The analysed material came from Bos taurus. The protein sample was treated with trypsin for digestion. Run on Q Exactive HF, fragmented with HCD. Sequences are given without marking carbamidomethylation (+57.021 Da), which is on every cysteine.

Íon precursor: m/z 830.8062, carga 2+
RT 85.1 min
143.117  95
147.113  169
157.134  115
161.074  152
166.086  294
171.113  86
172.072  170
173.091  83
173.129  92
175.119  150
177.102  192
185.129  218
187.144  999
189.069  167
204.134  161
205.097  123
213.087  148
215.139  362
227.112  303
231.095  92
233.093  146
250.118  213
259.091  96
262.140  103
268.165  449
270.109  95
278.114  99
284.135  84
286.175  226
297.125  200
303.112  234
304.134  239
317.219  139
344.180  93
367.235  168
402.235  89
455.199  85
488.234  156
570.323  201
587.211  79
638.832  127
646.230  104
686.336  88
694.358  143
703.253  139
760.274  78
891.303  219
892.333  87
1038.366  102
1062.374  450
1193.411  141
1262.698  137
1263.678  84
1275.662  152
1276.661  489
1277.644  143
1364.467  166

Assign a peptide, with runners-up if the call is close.
DPGMGGMGGMGGGMGGGMF (99%)

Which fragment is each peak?
y1 (166.086), b2 (213.087), b3 (270.109), y2 (297.125), b7 (646.230), b8 (703.253), b9 (760.274), b10 (891.303), b13 (1062.374), b14 (1193.411), b17 (1364.467)

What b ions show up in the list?
b2, b3, b7, b8, b9, b10, b13, b14 and b17.